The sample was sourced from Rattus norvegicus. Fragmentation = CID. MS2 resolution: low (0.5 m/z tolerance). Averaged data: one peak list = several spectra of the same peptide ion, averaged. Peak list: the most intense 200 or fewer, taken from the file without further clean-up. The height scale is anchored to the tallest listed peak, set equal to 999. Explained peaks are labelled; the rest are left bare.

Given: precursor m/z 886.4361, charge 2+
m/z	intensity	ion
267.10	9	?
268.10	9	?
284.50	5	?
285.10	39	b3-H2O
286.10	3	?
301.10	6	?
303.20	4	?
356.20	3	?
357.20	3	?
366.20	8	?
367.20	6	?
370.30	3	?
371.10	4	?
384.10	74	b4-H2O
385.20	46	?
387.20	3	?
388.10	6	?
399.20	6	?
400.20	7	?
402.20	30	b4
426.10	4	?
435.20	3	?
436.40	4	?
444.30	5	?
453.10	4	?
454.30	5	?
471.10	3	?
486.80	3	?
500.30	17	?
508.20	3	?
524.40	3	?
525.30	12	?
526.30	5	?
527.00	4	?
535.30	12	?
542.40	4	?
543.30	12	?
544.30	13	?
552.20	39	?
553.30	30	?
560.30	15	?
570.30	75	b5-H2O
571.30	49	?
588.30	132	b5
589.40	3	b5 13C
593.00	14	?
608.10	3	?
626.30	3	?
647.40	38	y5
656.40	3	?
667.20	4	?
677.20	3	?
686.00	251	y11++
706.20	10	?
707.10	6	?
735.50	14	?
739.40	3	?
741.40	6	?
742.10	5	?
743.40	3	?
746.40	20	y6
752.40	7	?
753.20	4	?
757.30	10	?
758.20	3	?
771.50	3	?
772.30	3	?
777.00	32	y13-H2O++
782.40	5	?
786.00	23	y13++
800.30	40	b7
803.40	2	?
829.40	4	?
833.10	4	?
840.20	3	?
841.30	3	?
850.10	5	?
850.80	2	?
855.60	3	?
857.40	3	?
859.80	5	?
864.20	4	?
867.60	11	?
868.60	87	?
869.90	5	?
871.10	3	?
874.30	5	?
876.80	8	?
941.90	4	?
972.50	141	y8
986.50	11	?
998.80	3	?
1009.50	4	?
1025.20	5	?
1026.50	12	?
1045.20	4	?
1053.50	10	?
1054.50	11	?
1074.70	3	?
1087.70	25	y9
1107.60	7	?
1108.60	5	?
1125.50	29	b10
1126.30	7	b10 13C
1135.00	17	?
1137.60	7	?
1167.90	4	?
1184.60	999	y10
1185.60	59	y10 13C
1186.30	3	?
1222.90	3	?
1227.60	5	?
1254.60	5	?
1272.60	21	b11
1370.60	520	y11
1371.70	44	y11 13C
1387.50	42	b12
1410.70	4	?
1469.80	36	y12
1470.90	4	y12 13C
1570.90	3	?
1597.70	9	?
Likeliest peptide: NSTVWPDPEVFDPLR (almost certain, 99%)
Monoisotopic mass: 1770.8577 Da | Bond coverage: 10 of 14 | Source protein: Cytochrome P450 4B1 (Cyp4b1, P15129) | Residues the ladder does not order: N1-S2, P8-E9, P13-R15